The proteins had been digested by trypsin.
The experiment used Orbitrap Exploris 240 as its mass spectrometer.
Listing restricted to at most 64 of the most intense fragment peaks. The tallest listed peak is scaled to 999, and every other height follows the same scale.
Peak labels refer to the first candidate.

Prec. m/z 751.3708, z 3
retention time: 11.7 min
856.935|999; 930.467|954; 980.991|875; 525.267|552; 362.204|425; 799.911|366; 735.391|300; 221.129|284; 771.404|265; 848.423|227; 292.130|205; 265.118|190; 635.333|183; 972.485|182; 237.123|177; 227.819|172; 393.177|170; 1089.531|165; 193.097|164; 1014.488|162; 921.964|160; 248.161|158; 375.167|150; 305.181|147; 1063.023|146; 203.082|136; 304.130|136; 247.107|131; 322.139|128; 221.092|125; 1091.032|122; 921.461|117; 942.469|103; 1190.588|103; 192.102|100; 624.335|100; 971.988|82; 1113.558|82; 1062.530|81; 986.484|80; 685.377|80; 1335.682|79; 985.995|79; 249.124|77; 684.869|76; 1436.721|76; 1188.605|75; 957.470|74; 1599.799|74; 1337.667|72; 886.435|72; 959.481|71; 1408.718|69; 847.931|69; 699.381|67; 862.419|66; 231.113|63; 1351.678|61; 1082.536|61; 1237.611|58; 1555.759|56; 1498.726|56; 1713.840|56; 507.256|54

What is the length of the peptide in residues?
A total of 21 residues.

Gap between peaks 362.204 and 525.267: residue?
Observed 163.063, residue mass 163.063, matched to tyrosine (Y).

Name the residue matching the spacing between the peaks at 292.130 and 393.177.
The gap amounts to 101.047; the matching residue is threonine (T) at residue mass 101.048.

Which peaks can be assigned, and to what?
248.161 → y2+
305.181 → y3+
362.204 → y4+
525.267 → y5+
624.335 → y6+
771.404 → y7+
886.435 → y8+
957.470 → y9+
1014.488 → y10+
1113.558 → y11+
635.333 → y12++
684.869 → y13++
735.391 → y14++
799.911 → y15++
856.935 → y16++
930.467 → y17++
980.991 → y18++
1062.530 → y19++
1091.032 → y20++
292.130 → b3+
393.177 → b4+
507.256 → y5-H2O+
847.931 → y16-H2O++
848.423 → y16-NH3++
921.461 → y17-H2O++
921.964 → y17-NH3++
971.988 → y18-H2O++
972.485 → y18-NH3++
375.167 → b4-H2O+
193.097 → int GY-CO
221.092 → int GY
221.129 → int TF-CO
231.113 → int TF-H2O
237.123 → int YT-CO
247.107 → int YT-H2O
249.124 → int TF
265.118 → int YT
304.130 → int GYT-H2O
322.139 → int GYT
685.377 → y13++ 13C
1063.023 → y19++ 13C

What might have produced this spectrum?
AGYTFNETVRVGADFVYGGTK
Probability: 99%